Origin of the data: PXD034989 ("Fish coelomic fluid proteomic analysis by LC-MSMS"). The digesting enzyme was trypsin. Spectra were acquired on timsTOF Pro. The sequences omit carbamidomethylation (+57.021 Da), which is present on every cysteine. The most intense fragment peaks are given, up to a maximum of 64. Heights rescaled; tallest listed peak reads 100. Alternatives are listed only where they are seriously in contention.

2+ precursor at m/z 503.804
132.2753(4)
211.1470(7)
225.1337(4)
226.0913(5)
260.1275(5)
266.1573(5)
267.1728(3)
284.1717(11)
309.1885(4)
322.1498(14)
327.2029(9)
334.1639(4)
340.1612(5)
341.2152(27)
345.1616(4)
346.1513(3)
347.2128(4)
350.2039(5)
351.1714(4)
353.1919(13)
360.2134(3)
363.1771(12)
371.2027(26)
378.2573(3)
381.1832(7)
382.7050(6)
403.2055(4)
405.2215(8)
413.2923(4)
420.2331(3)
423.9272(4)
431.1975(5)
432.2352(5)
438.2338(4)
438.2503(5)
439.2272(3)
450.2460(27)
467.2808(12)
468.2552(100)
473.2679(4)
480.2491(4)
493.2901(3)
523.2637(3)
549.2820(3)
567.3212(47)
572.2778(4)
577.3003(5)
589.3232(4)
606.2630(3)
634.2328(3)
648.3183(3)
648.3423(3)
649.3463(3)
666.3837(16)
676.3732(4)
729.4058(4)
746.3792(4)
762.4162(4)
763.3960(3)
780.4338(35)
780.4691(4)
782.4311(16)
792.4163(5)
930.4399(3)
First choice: LLNVVPSHK
Match probability: 99%
PTMs: none
Chemical formula: C46H79N13O12
Theoretical neutral mass: 1005.5971 Da
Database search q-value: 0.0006
Stretches of unproven order: H8-K9
Fragment matches:
mz,ion
284.17,y2
371.20,y3
468.26,y4
567.32,y5
666.38,y6
780.43,y7
341.22,b3
353.19,y3-H2O
450.25,y4-H2O
762.42,y7-H2O
763.40,y7-NH3
438.25,y8-H2O++
322.15,internal PSH
327.20,internal LNV